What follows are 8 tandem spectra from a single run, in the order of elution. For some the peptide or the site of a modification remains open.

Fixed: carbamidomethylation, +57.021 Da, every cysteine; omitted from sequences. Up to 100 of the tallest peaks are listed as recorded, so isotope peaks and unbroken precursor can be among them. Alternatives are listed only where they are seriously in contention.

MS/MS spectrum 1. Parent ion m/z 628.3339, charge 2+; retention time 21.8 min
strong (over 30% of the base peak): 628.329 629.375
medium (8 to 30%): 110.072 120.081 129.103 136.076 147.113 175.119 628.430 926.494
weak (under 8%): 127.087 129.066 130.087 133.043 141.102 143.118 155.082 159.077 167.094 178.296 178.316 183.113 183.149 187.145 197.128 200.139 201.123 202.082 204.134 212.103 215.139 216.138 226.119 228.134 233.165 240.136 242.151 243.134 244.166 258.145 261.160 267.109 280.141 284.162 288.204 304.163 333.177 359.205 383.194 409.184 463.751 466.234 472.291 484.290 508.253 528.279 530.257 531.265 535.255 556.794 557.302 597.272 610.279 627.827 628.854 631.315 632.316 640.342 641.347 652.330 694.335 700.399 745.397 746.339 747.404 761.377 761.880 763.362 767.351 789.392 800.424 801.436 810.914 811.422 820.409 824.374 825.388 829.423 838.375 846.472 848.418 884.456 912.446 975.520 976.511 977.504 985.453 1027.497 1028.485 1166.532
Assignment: AAHEVLVAMGEK selected as M+1 (confident)
Cleavages seen: 7 of 11
What each peak is:
ion	m/z
immonium H	110.072
y1-H2O	129.103
y1-NH3	130.087
y1	147.113
y2-H2O	258.145
b3	280.141
y3	333.177
b4	409.184
b5	508.253
y5	535.255
y10++	556.794
precursor++	627.827
precursor++ isotope	628.329
y7	747.404
y8	846.472
y9	975.520

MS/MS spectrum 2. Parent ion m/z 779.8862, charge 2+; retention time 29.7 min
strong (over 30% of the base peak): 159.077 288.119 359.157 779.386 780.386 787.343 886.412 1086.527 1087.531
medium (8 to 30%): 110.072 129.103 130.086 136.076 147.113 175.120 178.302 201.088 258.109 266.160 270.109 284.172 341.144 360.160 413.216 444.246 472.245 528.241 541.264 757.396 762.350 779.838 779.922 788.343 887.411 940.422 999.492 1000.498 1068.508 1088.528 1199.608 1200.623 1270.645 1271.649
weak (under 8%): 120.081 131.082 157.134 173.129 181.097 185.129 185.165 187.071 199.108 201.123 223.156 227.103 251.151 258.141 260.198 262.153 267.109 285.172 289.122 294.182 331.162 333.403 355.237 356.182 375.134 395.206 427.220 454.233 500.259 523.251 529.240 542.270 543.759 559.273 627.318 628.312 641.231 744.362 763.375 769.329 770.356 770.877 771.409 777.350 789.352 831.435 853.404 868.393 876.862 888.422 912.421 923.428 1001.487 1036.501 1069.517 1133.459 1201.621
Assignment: TGEAISLVCVDEHK selected as M+1 (confident)
Cleavages seen: 12 of 13
What each peak is:
ion	m/z
immonium H	110.072
y1-H2O	129.103
y1-NH3	130.086
a2	131.082
y1	147.113
int. AI-CO	157.134
b2	159.077
int. IS-CO	173.129
int. AI	185.129
int. GE	187.071
int. EA	201.088
int. IS	201.123
int. GEA	258.109
y2-H2O	266.160
int. EH	267.109
b3-H2O	270.109
y2	284.172
b3	288.119
b3 isotope	289.122
a4	331.162
b4-H2O	341.144
b4	359.157
b4 isotope	360.160
int. CVD	375.134
y3-H2O	395.206
y3	413.216
a5	444.246
b5-H2O	454.233
b5	472.245
y8++	500.259
y4	528.241
y4 isotope	529.240
b6-H2O	541.264
b6-H2O isotope	542.270
y9++	543.759
b6	559.273
y5	627.318
y6-H2O	769.329
precursor-NH3++	770.877
precursor++	779.386
y6	787.343
y6 isotope	788.343
y6 2nd isotope	789.352
y7-H2O	868.393
y7	886.412
y7 isotope	887.411
y7 2nd isotope	888.422
y8	999.492
y8 isotope	1000.498
y9-H2O	1068.508
y9-H2O isotope	1069.517
y9	1086.527
y9 isotope	1087.531
y9 2nd isotope	1088.528
y10	1199.608
y11	1270.645
y11 isotope	1271.649

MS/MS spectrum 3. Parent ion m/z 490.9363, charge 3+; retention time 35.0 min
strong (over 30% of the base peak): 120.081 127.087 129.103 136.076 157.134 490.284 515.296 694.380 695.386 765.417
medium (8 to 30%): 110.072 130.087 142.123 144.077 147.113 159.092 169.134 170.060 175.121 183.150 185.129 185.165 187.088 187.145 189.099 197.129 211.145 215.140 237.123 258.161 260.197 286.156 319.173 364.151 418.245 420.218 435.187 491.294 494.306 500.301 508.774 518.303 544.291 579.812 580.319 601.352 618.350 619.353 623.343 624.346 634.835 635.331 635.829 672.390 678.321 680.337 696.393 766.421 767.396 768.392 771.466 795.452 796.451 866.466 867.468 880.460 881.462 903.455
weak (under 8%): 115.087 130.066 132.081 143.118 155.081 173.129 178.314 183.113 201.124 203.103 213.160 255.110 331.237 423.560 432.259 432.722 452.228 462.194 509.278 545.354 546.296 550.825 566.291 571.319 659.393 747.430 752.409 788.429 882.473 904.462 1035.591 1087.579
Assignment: AIQAALDELQKN(deam)R (confident)
Mass error: +2.2 ppm
Cleavages seen: 10 of 12
What each peak is:
ion	m/z
a2	157.134
y1	175.121
b2	185.129
y3	418.245
y7++	452.228
y8++	508.774
y8++ isotope	509.278
y9++	544.291
y4	546.296
y10++	579.812
y10++ isotope	580.319
y11-H2O++	634.835
y11-NH3++	635.331
y11-NH3++ isotope	635.829
y5	659.393
y6	788.429
y7	903.455
y7 isotope	904.462
y9	1087.579

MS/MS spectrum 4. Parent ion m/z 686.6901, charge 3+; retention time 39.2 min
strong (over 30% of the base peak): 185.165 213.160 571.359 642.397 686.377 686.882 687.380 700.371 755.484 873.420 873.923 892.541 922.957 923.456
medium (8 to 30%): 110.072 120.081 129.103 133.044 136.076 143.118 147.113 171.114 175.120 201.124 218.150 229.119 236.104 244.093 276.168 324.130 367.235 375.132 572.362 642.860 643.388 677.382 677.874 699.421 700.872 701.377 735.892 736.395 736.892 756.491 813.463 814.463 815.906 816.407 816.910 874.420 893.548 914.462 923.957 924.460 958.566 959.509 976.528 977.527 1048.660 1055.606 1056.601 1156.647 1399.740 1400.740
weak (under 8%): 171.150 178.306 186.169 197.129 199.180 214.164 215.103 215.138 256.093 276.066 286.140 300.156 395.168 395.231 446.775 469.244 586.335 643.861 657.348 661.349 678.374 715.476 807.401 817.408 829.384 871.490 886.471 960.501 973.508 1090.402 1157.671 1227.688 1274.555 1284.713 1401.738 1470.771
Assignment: IVVDCAN(deam)GATYHIAPSVLR selected as M+1 (probable)
Cleavages seen: 14 of 18
What each peak is:
ion	m/z
immonium H	110.072
immonium C(cam)	133.044
immonium Y	136.076
y1	175.120
a2	185.165
a2 isotope	186.169
b2	213.160
b2 isotope	214.164
int. VD	215.103
int. AN(deam)G	244.093
int. DC	276.066
y8++	446.775
y5	571.359
y5 isotope	572.362
y6	642.397
y12++	642.860
y13++	700.371
y13++ isotope	700.872
y13++ 2nd isotope	701.377
y14++	735.892
y14++ isotope	736.395
y14++ 2nd isotope	736.892
y7	755.484
y7 isotope	756.491
y15-NH3++	807.401
y15++	815.906
y15++ isotope	816.407
y15++ 2nd isotope	816.910
y15++ 3rd isotope	817.408
y16++	873.420
y16++ isotope	873.923
y16++ 2nd isotope	874.420
y8	892.541
y8 isotope	893.548
y17++	922.957
y17++ isotope	923.456
y17++ 2nd isotope	923.957
y17++ 3rd isotope	924.460
y9	1055.606
y9 isotope	1056.601
y10	1156.647
y11	1227.688
y12	1284.713
y13	1399.740
y13 isotope	1400.740
y13 2nd isotope	1401.738
y14	1470.771

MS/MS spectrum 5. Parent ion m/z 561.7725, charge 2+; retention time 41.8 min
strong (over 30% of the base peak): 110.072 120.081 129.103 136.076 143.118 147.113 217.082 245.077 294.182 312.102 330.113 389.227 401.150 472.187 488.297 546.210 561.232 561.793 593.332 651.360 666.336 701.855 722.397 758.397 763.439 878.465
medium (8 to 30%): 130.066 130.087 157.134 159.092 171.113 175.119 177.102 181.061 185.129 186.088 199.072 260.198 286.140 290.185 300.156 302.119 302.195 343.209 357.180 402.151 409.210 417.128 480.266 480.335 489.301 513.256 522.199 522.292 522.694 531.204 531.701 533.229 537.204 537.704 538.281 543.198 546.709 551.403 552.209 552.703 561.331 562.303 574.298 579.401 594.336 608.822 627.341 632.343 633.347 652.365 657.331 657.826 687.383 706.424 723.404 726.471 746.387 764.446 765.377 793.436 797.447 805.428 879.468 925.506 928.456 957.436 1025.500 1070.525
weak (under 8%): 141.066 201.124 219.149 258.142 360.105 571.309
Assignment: unassigned

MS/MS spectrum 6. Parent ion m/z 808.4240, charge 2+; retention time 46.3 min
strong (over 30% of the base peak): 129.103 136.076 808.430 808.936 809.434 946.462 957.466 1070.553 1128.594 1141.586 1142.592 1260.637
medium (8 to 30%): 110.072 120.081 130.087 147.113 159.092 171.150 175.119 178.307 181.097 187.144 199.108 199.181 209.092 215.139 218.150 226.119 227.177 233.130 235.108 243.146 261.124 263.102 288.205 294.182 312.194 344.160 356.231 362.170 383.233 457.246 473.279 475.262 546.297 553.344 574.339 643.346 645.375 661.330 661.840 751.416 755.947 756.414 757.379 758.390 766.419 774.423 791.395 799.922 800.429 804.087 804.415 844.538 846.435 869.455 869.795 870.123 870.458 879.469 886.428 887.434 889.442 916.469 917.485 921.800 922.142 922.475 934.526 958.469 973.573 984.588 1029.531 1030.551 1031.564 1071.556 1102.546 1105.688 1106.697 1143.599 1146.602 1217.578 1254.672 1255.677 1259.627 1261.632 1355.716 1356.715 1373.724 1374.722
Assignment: unknown

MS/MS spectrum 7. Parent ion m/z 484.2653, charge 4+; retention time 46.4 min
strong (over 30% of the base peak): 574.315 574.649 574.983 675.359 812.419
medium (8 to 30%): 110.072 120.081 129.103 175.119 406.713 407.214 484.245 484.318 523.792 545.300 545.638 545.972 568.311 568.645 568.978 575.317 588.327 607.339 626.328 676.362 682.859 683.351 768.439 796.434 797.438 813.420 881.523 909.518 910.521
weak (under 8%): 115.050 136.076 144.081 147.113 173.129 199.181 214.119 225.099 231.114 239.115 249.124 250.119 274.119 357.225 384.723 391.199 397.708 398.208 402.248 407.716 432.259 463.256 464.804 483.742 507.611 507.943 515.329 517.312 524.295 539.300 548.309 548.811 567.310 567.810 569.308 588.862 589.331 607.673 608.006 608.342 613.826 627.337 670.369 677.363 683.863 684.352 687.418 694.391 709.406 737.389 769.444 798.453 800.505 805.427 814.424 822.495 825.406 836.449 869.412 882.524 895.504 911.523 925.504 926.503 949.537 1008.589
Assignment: unassigned

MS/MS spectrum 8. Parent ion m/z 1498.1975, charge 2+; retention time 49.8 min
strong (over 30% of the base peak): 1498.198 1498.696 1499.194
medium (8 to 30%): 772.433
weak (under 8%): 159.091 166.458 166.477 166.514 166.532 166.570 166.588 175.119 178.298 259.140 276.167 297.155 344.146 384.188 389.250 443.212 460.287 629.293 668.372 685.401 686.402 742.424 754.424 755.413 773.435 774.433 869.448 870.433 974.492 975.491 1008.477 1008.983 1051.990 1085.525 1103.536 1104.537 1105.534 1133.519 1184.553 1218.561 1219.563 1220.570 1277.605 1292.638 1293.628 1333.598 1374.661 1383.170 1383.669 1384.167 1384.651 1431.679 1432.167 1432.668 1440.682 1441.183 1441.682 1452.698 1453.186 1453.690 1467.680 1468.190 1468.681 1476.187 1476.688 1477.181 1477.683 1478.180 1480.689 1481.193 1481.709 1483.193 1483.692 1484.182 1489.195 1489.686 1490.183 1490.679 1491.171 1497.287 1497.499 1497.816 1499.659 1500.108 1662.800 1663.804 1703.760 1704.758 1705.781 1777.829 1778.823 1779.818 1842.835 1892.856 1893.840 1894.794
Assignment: no confident match

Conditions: Digest: trypsin. The peptide ions were fragmented by HCD; the mass spectrometer was Orbitrap Fusion Lumos.